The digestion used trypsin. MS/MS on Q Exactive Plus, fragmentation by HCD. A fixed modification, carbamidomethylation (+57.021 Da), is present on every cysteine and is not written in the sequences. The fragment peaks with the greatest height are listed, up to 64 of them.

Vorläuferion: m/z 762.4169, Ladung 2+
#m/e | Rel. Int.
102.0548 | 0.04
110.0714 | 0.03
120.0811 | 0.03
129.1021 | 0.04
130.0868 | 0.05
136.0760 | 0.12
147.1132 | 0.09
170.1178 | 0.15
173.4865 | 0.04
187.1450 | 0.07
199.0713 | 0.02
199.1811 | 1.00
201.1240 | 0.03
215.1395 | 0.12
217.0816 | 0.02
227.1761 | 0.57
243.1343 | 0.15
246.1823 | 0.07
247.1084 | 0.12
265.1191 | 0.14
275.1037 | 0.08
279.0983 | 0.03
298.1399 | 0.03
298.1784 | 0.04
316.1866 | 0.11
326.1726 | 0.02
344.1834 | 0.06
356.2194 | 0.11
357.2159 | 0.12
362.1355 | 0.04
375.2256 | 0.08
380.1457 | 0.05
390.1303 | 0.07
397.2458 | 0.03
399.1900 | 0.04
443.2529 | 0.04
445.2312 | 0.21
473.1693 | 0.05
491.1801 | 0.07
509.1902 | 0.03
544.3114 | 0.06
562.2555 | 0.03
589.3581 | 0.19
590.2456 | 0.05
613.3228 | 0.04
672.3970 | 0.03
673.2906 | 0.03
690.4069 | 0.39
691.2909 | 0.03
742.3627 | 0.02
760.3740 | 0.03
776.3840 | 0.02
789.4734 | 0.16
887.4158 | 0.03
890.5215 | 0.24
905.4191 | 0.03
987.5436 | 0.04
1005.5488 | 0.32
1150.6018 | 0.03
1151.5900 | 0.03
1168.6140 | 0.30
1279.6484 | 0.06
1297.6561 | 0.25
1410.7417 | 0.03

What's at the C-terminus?
Lysine (K).

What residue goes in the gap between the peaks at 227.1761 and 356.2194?
That is a gap of 129.0433, so it matches glutamate (E) (residue mass 129.0426).

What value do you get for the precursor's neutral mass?
From (m/z − 1.00728) × 2 we get 1522.819 Da.

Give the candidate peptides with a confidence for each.
LLEYDTVTK(+86.04)EVK - highly likely, 90%

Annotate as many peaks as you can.
- imm. E, 102.0548
- y(1)-H2O, 129.1021
- y(1)-NH3, 130.0868
- imm. Y, 136.0760
- y(1), 147.1132
- internal-DT-H2O, 199.0713
- a(2), 199.1811
- internal-TV, 201.1240
- internal-LE-CO, 215.1395
- internal-DT, 217.0816
- b(2), 227.1761
- internal-LE, 243.1343
- y(2), 246.1823
- internal-YD, 279.0983
- internal-TK(+86.04)-H2O, 298.1784
- internal-TK(+86.04), 316.1866
- internal-K(+86.04)E-H2O, 326.1726
- internal-K(+86.04)E, 344.1834
- b(3), 356.2194
- y(3)-H2O, 357.2159
- internal-YDT-H2O, 362.1355
- y(3), 375.2256
- internal-YDT, 380.1457
- internal-K(+86.04)EV, 443.2529
- internal-TK(+86.04)E, 445.2312
- internal-EYDT, 509.1902
- y(4), 589.3581
- y(5)-H2O, 672.3970
- y(5), 690.4069
- y(6), 789.4734
- y(7), 890.5215
- y(8)-H2O, 987.5436
- y(8), 1005.5488
- y(9)-H2O, 1150.6018
- y(9)-NH3, 1151.5900
- y(9), 1168.6140
- y(10)-H2O, 1279.6484
- y(10), 1297.6561
- y(11), 1410.7417

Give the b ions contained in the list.
b2 and b3.

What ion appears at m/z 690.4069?
m/z 690.4069 is due to y(5), that is, the last 5 residues (TKEVK), charge 1+.

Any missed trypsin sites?
No missed sites.